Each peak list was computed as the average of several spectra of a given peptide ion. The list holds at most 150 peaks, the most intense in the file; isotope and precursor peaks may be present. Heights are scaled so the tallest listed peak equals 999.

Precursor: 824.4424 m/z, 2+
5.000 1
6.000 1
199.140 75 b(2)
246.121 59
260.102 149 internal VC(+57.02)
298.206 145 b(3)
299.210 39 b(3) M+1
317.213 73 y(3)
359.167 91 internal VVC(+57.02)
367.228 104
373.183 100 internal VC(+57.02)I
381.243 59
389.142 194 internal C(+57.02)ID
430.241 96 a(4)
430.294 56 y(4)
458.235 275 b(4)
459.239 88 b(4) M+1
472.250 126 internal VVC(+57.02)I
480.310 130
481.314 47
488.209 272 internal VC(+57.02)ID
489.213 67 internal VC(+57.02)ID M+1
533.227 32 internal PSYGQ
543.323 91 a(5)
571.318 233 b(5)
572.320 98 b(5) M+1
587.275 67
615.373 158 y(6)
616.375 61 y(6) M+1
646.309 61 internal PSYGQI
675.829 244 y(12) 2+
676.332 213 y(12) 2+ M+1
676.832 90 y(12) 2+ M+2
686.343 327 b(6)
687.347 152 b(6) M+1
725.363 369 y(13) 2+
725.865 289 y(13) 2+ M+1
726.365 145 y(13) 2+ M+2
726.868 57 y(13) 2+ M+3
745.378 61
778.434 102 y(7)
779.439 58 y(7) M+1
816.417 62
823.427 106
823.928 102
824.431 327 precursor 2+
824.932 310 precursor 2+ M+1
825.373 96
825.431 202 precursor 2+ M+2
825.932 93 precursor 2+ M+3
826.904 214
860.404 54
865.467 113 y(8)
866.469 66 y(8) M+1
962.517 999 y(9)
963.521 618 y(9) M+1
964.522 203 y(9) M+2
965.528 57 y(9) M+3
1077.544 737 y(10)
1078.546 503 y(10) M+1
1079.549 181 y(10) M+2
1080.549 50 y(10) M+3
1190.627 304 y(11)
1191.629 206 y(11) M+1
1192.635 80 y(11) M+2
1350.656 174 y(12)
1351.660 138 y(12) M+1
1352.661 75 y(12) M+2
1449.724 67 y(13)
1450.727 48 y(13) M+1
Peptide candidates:
- VVVC(+57.02)IDPSYGQIVAK | confident, 99%
Molecular formula: C74H122N18O22S; Theoretical neutral mass: 1646.8702 Da; Intensity explained: 90%; Bond coverage: 10 of 14; Stretches of unproven order: G10-Q11, V13-K15

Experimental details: The sample comes from Zea mays. The fragmentation method was CID.